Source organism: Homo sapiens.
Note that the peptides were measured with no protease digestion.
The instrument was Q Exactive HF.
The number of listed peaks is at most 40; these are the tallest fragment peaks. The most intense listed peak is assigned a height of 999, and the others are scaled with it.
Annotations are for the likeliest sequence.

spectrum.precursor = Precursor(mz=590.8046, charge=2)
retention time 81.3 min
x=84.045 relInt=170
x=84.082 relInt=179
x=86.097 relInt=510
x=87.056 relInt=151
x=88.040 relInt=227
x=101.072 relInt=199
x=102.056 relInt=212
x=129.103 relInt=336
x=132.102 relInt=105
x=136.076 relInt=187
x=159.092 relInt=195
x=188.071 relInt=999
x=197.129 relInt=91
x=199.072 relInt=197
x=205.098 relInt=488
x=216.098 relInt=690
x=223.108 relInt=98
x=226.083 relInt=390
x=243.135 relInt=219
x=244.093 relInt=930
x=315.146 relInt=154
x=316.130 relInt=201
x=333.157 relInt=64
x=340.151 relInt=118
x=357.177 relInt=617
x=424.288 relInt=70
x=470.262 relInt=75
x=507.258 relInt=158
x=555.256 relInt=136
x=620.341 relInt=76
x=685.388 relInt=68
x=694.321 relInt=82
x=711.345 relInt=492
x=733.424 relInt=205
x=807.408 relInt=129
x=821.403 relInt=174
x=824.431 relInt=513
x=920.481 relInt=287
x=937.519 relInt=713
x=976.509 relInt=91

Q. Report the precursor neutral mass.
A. By the relation M = (m/z − 1.00728) × 2, M is 1179.595 Da.

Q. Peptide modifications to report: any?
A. No modifications to list.

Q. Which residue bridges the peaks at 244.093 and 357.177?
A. A residue mass of 113.084, that of leucine or isoleucine (L/I), matches the observed gap of 113.084.

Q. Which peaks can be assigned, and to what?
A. y1+ 205.098, y2+ 333.157, y5+ 711.345, y6+ 824.431, y7+ 937.519, b2+ 244.093, b3+ 357.177, b4+ 470.262, b6+ 685.388, b8+ 976.509, y2-H2O+ 315.146, y2-NH3+ 316.130, y5-NH3+ 694.321, y6-NH3+ 807.408, y7-NH3+ 920.481, b2-H2O+ 226.083, b3-NH3+ 340.151, a1+ 87.056, a2+ 216.098, internal-EL 243.135, internal-KSYQ 507.258, imm(E-H2O) 84.045, imm(K-NH3) 84.082, imm(L/I) 86.097, imm(Q) 101.072, imm(E) 102.056, imm(Y) 136.076, imm(W) 159.092

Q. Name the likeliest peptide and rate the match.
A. NELLKSYQW
Match probability: 99%

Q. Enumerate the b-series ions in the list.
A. b2, b3, b4, b6 and b8.

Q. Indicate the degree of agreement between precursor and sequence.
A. Theory gives m/z 590.8035; the error is then +1.9 ppm.

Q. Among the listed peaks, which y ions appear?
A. y1, y2, y5, y6 and y7.